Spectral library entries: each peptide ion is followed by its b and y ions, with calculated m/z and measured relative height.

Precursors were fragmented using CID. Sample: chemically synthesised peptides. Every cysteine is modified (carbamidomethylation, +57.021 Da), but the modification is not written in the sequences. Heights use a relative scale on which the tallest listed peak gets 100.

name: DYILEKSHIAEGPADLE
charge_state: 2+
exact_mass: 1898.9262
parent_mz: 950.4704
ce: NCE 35
mz: [279.098, 376.171, 392.182, 447.209, 493.751, 505.266, 526.256, 544.261, 550.293, 585.811, 601.283, 634.308, 650.333, 678.843, 698.341, 727.370, 730.325, 754.883, 762.403, 801.362, 811.425, 820.402, 849.435, 876.944, 892.957, 914.447, 986.494, 1051.505, 1099.578, 1138.537, 1170.615, 1266.632, 1299.658, 1356.679, 1395.675, 1508.759, 1524.769, 1639.796]
y: [1.8, 1.8, 16.4, 1.8, 7.3, 9.1, 7.3, 27.3, 14.6, 3.6, 45.5, 14.6, 5.5, 3.6, 3.6, 12.7, 21.8, 14.6, 58.2, 49.1, 43.6, 94.5, 14.6, 100.0, 80.0, 49.1, 14.6, 18.2, 78.2, 23.6, 54.5, 29.1, 96.4, 23.6, 16.4, 10.9, 1.8, 1.8]
assignment: ["b2", "y3", "b3", "y4", "b8²⁺", "b4", "y10²⁺", "y5", "b9²⁺", "b10²⁺", "y6", "b5", "b11²⁺", "b12²⁺", "y13²⁺", "b13²⁺", "y7", "y14²⁺", "b6", "y8", "y15²⁺", "b15²⁺", "b7", "b16²⁺", "y16²⁺", "y9", "b8", "y10", "b9", "y11", "b10", "y12", "b11", "b12", "y13", "y14", "b14", "b15"]

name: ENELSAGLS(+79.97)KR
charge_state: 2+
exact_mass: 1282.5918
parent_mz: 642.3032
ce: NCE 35
mz: [244.093, 303.214, 320.663, 356.181, 373.135, 399.697, 456.239, 470.212, 486.219, 520.760, 555.247, 573.251, 577.782, 583.296, 701.310, 711.355, 798.387, 814.394, 911.471, 981.392, 1040.514, 1109.487, 1154.557]
y: [29.0, 96.0, 2.0, 8.0, 24.0, 14.0, 55.0, 64.0, 35.0, 45.0, 46.0, 46.0, 73.0, 56.0, 20.0, 72.0, 100.0, 11.0, 29.0, 11.0, 14.0, 9.0, 4.0]
assignment: ["b2", "y2", "y5²⁺", "y6²⁺", "b3", "y7²⁺", "y8²⁺", "y3", "b4", "y9²⁺", "b10²⁺", "b5", "y10²⁺", "y4", "b7", "y6", "y7", "b8", "y8", "b9", "y9", "b10", "y10"]

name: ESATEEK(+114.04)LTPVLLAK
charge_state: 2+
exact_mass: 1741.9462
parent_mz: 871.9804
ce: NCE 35
mz: [288.119, 331.234, 371.247, 389.167, 444.318, 445.199, 518.209, 543.386, 548.858, 552.264, 613.379, 640.439, 647.252, 650.325, 677.901, 706.867, 728.424, 741.487, 763.943, 798.928, 807.459, 854.571, 889.390, 1002.474, 1096.709, 1103.521, 1200.574, 1225.751, 1299.643, 1354.794, 1412.727, 1455.842, 1525.811, 1526.879, 1596.848]
y: [2.0, 9.0, 6.0, 3.0, 15.0, 2.0, 3.0, 3.0, 4.0, 1.0, 10.0, 86.0, 6.0, 2.0, 5.0, 3.0, 19.0, 84.0, 25.0, 9.0, 24.0, 100.0, 10.0, 19.0, 30.0, 29.0, 1.0, 26.0, 5.0, 12.0, 7.0, 3.0, 13.0, 5.0, 4.0]
assignment: ["b3", "y3", "y7²⁺", "b4", "y4", "b7²⁺", "b5", "y5", "y9²⁺", "b9²⁺", "y10²⁺", "y6", "b6", "b11²⁺", "y11²⁺", "b12²⁺", "y12²⁺", "y7", "y13²⁺", "b14²⁺", "y14²⁺", "y8", "b7", "b8", "y9", "b9", "b10", "y10", "b11", "y11", "b12", "y12", "b13", "y13", "b14"]

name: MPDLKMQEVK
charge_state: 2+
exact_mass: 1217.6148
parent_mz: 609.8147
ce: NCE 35
mz: [229.101, 246.181, 344.127, 381.713, 422.706, 438.255, 457.212, 487.228, 495.768, 503.282, 536.762, 544.294, 585.307, 634.323, 716.347, 762.418, 844.406, 875.502, 973.448, 990.529, 1072.517, 1087.582]
y: [7.1, 28.6, 14.3, 14.3, 14.3, 21.4, 14.3, 14.3, 50.0, 21.4, 21.4, 100.0, 21.4, 35.7, 7.1, 35.7, 14.3, 35.7, 57.1, 21.4, 35.7, 14.3]
assignment: ["b2", "y2", "b3", "y6²⁺", "b7²⁺", "y7²⁺", "b4", "b8²⁺", "y8²⁺", "y4", "b9²⁺", "y9²⁺", "b5", "y5", "b6", "y6", "b7", "y7", "b8", "y8", "b9", "y9"]

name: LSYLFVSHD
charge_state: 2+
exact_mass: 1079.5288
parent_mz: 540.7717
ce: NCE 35
mz: [201.123, 271.104, 358.136, 359.182, 364.187, 440.714, 457.204, 474.253, 477.271, 484.230, 604.273, 624.339, 717.357, 723.408, 810.440, 880.420, 947.499, 967.452]
y: [11.0, 7.0, 26.0, 4.0, 20.0, 28.0, 38.0, 22.0, 28.0, 4.0, 100.0, 17.0, 42.0, 14.0, 4.0, 61.0, 5.0, 11.0]
assignment: ["b2", "y2", "y3", "y6²⁺", "b3", "y7²⁺", "y4", "b8²⁺", "b4", "y8²⁺", "y5", "b5", "y6", "b6", "b7", "y7", "b8", "y8"]

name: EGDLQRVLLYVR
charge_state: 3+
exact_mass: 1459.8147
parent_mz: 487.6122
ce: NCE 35
mz: [219.129, 274.187, 275.671, 332.213, 381.747, 399.709, 437.251, 456.251, 459.798, 512.793, 523.827, 550.335, 580.369, 637.883, 663.419, 762.487]
y: [2.0, 9.0, 11.0, 8.0, 3.0, 4.0, 60.0, 8.0, 24.0, 5.0, 21.0, 100.0, 3.0, 3.0, 30.0, 3.0]
assignment: ["y3²⁺", "y2", "y4²⁺", "y5²⁺", "y6²⁺", "b7²⁺", "y3", "b8²⁺", "y7²⁺", "b9²⁺", "y8²⁺", "y4", "y9²⁺", "y10²⁺", "y5", "y6"]

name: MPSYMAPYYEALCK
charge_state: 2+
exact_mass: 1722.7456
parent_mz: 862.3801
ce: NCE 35
mz: [307.143, 316.133, 479.196, 491.265, 522.247, 610.236, 620.307, 681.273, 704.817, 783.371, 796.860, 941.390, 946.434, 1043.487, 1104.453, 1114.524, 1233.495, 1245.564, 1304.533, 1408.628, 1417.617, 1495.660, 1577.647]
y: [1.2, 2.4, 6.1, 3.7, 1.2, 6.1, 3.7, 19.5, 1.2, 3.7, 28.1, 1.2, 3.7, 100.0, 2.4, 48.8, 2.4, 26.8, 3.7, 6.1, 3.7, 6.1, 1.2]
assignment: ["y2", "b3", "b4", "y4", "y8²⁺", "b5", "y5", "b6", "y11²⁺", "y6", "y13²⁺", "b8", "y7", "y8", "b9", "y9", "b10", "y10", "b11", "y11", "b12", "y12", "b13"]

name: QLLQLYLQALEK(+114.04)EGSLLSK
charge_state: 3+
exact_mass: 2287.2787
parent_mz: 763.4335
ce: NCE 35
mz: [234.145, 242.150, 347.229, 355.234, 460.313, 483.293, 488.277, 547.345, 552.798, 596.377, 604.366, 609.340, 644.859, 708.888, 733.409, 778.446, 842.967, 846.962, 871.478, 872.524, 903.504, 967.533, 971.536, 975.547, 1000.583, 1024.075, 1071.620, 1080.617, 1104.589, 1184.704, 1217.674, 1288.711, 1313.746]
y: [6.0, 8.0, 6.0, 10.0, 6.0, 4.0, 20.0, 11.0, 19.0, 4.0, 34.0, 22.0, 17.0, 22.0, 32.0, 2.0, 3.0, 100.0, 6.0, 4.0, 94.0, 56.0, 3.0, 11.0, 3.0, 41.0, 8.0, 7.0, 16.0, 4.0, 5.0, 6.0, 2.0]
assignment: ["y2", "b2", "y3", "b3", "y4", "b4", "y8²⁺", "y5", "y9²⁺", "b5", "y6", "y10²⁺", "y11²⁺", "y12²⁺", "y7", "b12²⁺", "b13²⁺", "y14²⁺", "b14²⁺", "b7", "y15²⁺", "y16²⁺", "b16²⁺", "y8", "b8", "y17²⁺", "b9", "y18²⁺", "y9", "b10", "y10", "y11", "b11"]

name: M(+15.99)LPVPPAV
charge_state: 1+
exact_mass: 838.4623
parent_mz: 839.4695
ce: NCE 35
mz: [286.176, 383.229, 457.248, 554.301, 579.350, 651.353, 722.391]
y: [4.0, 100.0, 6.0, 2.0, 36.0, 1.0, 14.0]
assignment: ["y3", "y4", "b4", "b5", "y6", "b6", "b7"]

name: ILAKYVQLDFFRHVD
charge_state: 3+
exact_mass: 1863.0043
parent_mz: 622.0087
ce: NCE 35
mz: [227.175, 233.113, 298.213, 337.174, 344.723, 370.172, 408.753, 410.709, 426.307, 465.295, 468.222, 522.808, 524.764, 526.273, 588.793, 589.371, 596.342, 638.328, 669.876, 673.342, 688.439, 719.859, 747.927, 783.907, 816.498, 819.425, 820.410, 865.991, 875.967, 929.582, 935.437, 1044.609, 1048.521]
y: [5.0, 4.0, 2.0, 1.0, 2.0, 2.0, 1.0, 15.0, 2.0, 1.0, 5.0, 8.0, 7.0, 8.0, 5.0, 5.0, 11.0, 4.0, 1.0, 9.0, 3.0, 26.0, 4.0, 20.0, 67.0, 100.0, 39.0, 3.0, 16.0, 2.0, 7.0, 7.0, 4.0]
assignment: ["b2", "y2", "b3", "y5²⁺", "b6²⁺", "y3", "b7²⁺", "y6²⁺", "b4", "b8²⁺", "y7²⁺", "b9²⁺", "y8²⁺", "y4", "y9²⁺", "b5", "b10²⁺", "y10²⁺", "b11²⁺", "y5", "b6", "y11²⁺", "b12²⁺", "y12²⁺", "b7", "y13²⁺", "y6", "b14²⁺", "y14²⁺", "b8", "y7", "b9", "y8"]

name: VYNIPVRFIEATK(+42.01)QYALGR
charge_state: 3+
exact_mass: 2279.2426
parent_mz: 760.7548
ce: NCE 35
mz: [232.140, 263.139, 345.224, 354.195, 377.182, 416.262, 439.248, 490.266, 495.282, 525.291, 551.824, 579.325, 589.812, 616.345, 646.354, 651.864, 686.387, 702.388, 707.383, 719.888, 787.440, 797.939, 842.488, 847.473, 851.470, 877.489, 895.999, 933.001, 952.541, 968.520, 978.537, 989.557, 1009.563, 1025.062, 1049.574, 1053.573, 1091.094, 1102.641, 1178.616, 1231.683, 1291.700, 1302.720, 1403.768]
y: [10.0, 2.0, 14.0, 1.0, 13.0, 18.0, 3.0, 17.0, 2.0, 4.0, 4.0, 22.0, 2.0, 6.0, 4.0, 9.0, 2.0, 10.0, 35.0, 1.0, 16.0, 2.0, 4.0, 2.0, 21.0, 12.0, 100.0, 36.0, 8.0, 45.0, 7.0, 1.0, 32.0, 76.0, 4.0, 12.0, 1.0, 4.0, 4.0, 6.0, 2.0, 4.0, 3.0]
assignment: ["y2", "b2", "y3", "y6²⁺", "b3", "y4", "y7²⁺", "b4", "b8²⁺", "y9²⁺", "b9²⁺", "y5", "y10²⁺", "b10²⁺", "y11²⁺", "b11²⁺", "b6", "b12²⁺", "y6", "y12²⁺", "b13²⁺", "y13²⁺", "b7", "y14²⁺", "b14²⁺", "y7", "y15²⁺", "b15²⁺", "y16²⁺", "b16²⁺", "y8", "b8", "y17²⁺", "b17²⁺", "y9", "b18²⁺", "y18²⁺", "b9", "y10", "b10", "y11", "b11", "b12"]

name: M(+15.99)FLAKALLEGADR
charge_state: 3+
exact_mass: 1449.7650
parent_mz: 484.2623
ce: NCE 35
mz: [175.119, 274.127, 290.146, 295.111, 330.669, 361.183, 387.211, 396.228, 408.195, 418.204, 422.730, 452.770, 517.291, 522.296, 545.802, 547.247, 578.838, 607.327, 638.834, 652.372, 660.331, 678.364, 773.415, 791.448, 844.452, 904.532]
y: [11.6, 4.7, 7.0, 25.6, 16.3, 14.0, 4.7, 20.9, 34.9, 97.7, 2.3, 34.9, 20.9, 100.0, 11.6, 86.0, 83.7, 4.7, 4.7, 25.6, 27.9, 9.3, 4.7, 25.6, 4.7, 11.6]
assignment: ["y1", "y5²⁺", "y2", "b2", "y6²⁺", "y3", "y7²⁺", "b7²⁺", "b3", "y4", "y8²⁺", "b8²⁺", "b9²⁺", "y10²⁺", "b10²⁺", "y5", "y11²⁺", "b5", "b12²⁺", "y12²⁺", "y6", "b6", "y7", "b7", "y8", "b8"]

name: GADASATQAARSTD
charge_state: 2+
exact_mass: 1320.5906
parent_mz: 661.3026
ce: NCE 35
mz: [235.092, 244.093, 315.130, 322.124, 402.162, 473.199, 478.226, 500.744, 539.760, 544.260, 549.263, 574.247, 594.784, 597.273, 620.300, 702.305, 748.358, 773.342, 844.380, 849.406, 920.443, 1000.481, 1007.475, 1087.513]
y: [3.7, 1.9, 3.7, 16.7, 5.6, 9.3, 68.5, 46.3, 3.7, 11.1, 33.3, 9.3, 37.0, 3.7, 31.5, 13.0, 20.4, 20.4, 51.9, 37.0, 20.4, 100.0, 14.8, 25.9]
assignment: ["y2", "b3", "b4", "y3", "b5", "b6", "y4", "b11²⁺", "y11²⁺", "b12²⁺", "y5", "b7", "b13²⁺", "y12²⁺", "y6", "b8", "y7", "b9", "b10", "y8", "y9", "b11", "y10", "b12"]

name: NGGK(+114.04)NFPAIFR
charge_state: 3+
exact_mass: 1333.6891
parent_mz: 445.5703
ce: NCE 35
mz: [172.072, 218.139, 229.093, 302.184, 322.187, 366.675, 375.719, 415.201, 435.271, 471.231, 506.309, 507.262, 553.809, 582.320, 585.274, 603.361, 610.830, 732.342]
y: [2.0, 1.0, 1.0, 100.0, 7.0, 31.0, 10.0, 10.0, 17.0, 1.0, 24.0, 11.0, 4.0, 7.0, 4.0, 62.0, 10.0, 23.0]
assignment: ["b2", "y3²⁺", "b3", "y5²⁺", "y2", "b6²⁺", "y6²⁺", "b7²⁺", "y3", "b4", "y4", "b9²⁺", "y8²⁺", "y9²⁺", "b5", "y5", "y10²⁺", "b6"]